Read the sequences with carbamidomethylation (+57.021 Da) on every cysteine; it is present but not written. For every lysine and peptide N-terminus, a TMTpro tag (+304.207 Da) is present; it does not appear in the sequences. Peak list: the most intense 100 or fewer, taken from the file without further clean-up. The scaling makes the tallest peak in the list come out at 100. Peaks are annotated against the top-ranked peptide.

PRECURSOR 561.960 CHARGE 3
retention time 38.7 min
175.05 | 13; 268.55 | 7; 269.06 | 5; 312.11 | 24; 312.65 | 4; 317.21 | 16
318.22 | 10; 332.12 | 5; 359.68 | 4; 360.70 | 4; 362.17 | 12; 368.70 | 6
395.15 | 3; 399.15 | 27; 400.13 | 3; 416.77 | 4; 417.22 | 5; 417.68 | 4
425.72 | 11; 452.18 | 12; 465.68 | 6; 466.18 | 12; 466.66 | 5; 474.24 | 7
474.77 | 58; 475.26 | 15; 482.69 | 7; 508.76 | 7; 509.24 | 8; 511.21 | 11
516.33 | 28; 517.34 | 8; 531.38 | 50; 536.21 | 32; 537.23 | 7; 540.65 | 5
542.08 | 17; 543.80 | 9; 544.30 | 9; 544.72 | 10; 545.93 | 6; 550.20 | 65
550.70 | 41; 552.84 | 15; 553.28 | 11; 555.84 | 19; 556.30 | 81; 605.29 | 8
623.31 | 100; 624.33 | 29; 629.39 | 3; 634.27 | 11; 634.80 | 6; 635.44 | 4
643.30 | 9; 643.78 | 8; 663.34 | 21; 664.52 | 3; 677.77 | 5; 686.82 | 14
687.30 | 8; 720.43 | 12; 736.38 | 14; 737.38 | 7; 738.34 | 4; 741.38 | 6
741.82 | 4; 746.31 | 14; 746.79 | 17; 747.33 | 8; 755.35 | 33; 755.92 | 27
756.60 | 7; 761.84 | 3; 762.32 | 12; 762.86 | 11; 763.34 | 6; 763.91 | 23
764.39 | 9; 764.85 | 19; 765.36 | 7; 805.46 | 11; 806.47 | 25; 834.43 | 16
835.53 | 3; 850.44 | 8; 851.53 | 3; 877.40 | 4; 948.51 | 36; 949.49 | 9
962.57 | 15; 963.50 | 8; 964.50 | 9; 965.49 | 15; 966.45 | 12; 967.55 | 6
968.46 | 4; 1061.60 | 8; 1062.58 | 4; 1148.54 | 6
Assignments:
- 175.05: y1
- 312.11: y2
- 399.15: y3
- 536.21: y4
- 623.31: y5
- 736.38: y6
- 368.70: y6^2
- 850.44: y7
- 425.72: y7^2
- 964.50: y8
- 482.69: y8^2
- 511.21: y9^2
- 362.17: b1
- 516.33: b3
- 663.34: b4
- 720.43: b5
- 834.43: b6
- 948.51: b7
- 474.77: b7^2
- 1061.60: b8
- 531.38: b8^2
- 1148.54: b9
- 643.30: b10^2
- 686.82: b11^2
- 755.35: b12^2
- 605.29: y5-H2O
- 465.68: b7-H2O^2
- 634.27: b10-H2O^2
- 746.31: b12-H2O^2
- 556.30: parent-H2O^3
- 400.13: y3 M+1
- 517.34: b3 M+1
- 537.23: y4 M+1
- 624.33: y5 M+1
- 664.52: b4 M+1
- 737.38: y6 M+1
- 835.53: b6 M+1
- 851.53: y7 M+1
- 949.49: b7 M+1
- 1062.58: b8 M+1
Peptide: GPGFGNNISHSHR
Confidence in the match: 99%
Mods: only the fixed ones
Cleavages seen: 11 of 12
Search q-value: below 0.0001
From protein: Large ribosomal subunit protein bL28 (rpmB, A0A291QH45)
Protein positions: 11-23
Taxon: Streptomyces formicae
Neutral mass: 1682.858 Da
Order not fixed by the main ion series: P2-G3

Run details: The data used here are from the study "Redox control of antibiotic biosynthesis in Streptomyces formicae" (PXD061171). The sample analysed here came from Streptomyces formicae. Recorded for this sample: material: whole-cell biomass; medium: SFM agar; time: 5 days growth. Proteins were subjected to digestion with trypsin. The peptide ions were fragmented by CID; the mass spectrometer was Orbitrap Eclipse. MS2 resolution: low (0.5 m/z tolerance).